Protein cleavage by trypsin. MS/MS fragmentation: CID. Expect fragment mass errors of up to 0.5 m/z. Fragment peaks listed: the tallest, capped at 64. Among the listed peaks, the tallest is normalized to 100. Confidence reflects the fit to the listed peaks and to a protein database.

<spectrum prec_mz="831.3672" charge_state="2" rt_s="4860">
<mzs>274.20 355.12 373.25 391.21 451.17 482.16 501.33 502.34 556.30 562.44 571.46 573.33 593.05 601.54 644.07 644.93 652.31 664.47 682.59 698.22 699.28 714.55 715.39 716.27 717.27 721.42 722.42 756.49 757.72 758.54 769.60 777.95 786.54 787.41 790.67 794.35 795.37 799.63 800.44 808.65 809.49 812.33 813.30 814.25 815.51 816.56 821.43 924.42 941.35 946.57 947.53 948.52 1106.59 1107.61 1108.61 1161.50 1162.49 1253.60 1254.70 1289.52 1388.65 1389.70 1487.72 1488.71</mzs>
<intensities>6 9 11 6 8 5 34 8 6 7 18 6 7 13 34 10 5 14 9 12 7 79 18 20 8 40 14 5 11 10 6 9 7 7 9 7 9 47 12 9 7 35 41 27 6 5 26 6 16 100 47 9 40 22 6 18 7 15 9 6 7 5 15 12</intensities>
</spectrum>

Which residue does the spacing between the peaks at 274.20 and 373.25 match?
They sit 99.05 apart, and that matches valine (V) (residue mass 99.07).

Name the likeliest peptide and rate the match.
1. FSC(+71.04)M(+15.99)C(+57.02)PQGYQVVR - 90%

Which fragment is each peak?
y2 at 274.20; y3 at 373.25; y4 at 501.33; y5 at 664.47; y6 at 721.42; y8 at 946.57; y9 at 1106.59; y10 at 1253.60; y11 2+ at 714.55; b4 at 556.30; b5 at 716.27; b6 at 813.30; b7 at 941.35; b9 at 1161.50; b10 at 1289.52; b11 at 1388.65; b12 at 1487.72; b3-H2O at 391.21; b5-H2O at 698.22; b6-H2O at 795.37; b7-NH3 at 924.42; y4 M+1 at 502.34; b5 M+1 at 717.27; y6 M+1 at 722.42; b6 M+1 at 814.25; y8 M+1 at 947.53; y9 M+1 at 1107.61; b9 M+1 at 1162.49; y10 M+1 at 1254.70; b11 M+1 at 1389.70; b12 M+1 at 1488.71